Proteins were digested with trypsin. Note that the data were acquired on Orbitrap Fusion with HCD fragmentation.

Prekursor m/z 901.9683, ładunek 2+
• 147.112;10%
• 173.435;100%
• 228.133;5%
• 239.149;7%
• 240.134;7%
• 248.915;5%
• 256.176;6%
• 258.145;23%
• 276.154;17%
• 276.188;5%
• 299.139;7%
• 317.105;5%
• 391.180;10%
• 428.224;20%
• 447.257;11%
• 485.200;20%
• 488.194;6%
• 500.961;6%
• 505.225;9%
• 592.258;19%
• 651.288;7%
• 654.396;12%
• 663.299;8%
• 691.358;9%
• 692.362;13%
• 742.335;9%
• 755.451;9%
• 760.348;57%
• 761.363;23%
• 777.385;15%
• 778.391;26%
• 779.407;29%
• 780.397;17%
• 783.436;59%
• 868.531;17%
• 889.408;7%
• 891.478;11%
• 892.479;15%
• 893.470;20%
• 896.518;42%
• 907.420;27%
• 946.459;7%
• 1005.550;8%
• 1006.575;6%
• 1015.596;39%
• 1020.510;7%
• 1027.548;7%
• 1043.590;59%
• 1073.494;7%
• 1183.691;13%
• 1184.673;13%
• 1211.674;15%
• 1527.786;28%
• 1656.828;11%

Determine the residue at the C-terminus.
K, that is, lysine.

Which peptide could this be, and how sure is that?
VRGDILEIFPASNDEK - very strong, 99%

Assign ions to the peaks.
147.112 → y1
276.154 → y2
391.180 → y3
505.225 → y4
592.258 → y5
663.299 → y6
760.348 → y7
907.420 → y8
1020.510 → y9
256.176 → b2
428.224 → b4
654.396 → b6
783.436 → b7
896.518 → b8
1043.590 → b9
1211.674 → b11
1527.786 → b14
1656.828 → b15
258.145 → y2-H2O
488.194 → y4-NH3
742.335 → y7-H2O
889.408 → y8-H2O
239.149 → b2-NH3
868.531 → a8
1015.596 → a9
1183.691 → a11
893.470 → precursor-NH3²⁺
485.200 → int PASND

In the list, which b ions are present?
b2, b4, b6, b7, b8, b9, b11, b14 and b15.

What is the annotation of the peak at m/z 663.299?
That's y6 at m/z 663.299, in other words the last 6 residues (ASNDEK), charge 1+.

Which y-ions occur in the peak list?
y1, y2, y3, y4, y5, y6, y7, y8 and y9.